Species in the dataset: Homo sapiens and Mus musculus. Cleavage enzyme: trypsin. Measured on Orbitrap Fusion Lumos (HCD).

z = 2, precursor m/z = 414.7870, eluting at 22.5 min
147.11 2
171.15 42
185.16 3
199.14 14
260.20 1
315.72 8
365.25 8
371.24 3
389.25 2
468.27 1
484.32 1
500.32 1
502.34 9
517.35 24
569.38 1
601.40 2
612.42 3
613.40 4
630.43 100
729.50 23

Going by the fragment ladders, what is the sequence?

Given a precursor m/z of 414.7870 and a charge of 2+, the neutral mass equals 827.559 Da.

Reading the y ions from the C-terminus, with water plus a proton (19.018) as the start:
y1 147.11: +128.09 = K
y2 260.20: +113.09 = L/I
y4 517.35: +257.15 = possibly E + K, or R + T (order not shown)
y5 630.43: +113.08 = L/I
y6 729.50: +99.07 = V
Beyond the last y ion, up to the whole peptide (MH+): 99.07 = V

b series, N-terminal residue first, counted from a proton (1.007):
b2 199.14: +198.13 = a mass that would fit V + V
b 569.38: +370.24 = a gap, not read here
Between the last b ion and the whole peptide (MH+ - H2O): 241.18 = possibly K + L/I (order not shown)

Sequence with mass gaps: VVL[257.15]LK. Any L could be I.

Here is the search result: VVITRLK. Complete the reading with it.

Gap 257.15 -> TR (257.149)
Calculated mass 827.559 Da; observed 827.559 Da.

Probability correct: 0.99
Explained peaks:
147.11 y1
260.20 y2
517.35 y4
630.43 y5
315.72 y5^2+
729.50 y6
365.25 y6^2+
199.14 b2
569.38 b5
500.32 y4-NH3
612.42 y5-H2O
613.40 y5-NH3
171.15 a2
371.24 internal-ITR
484.32 internal-ITRL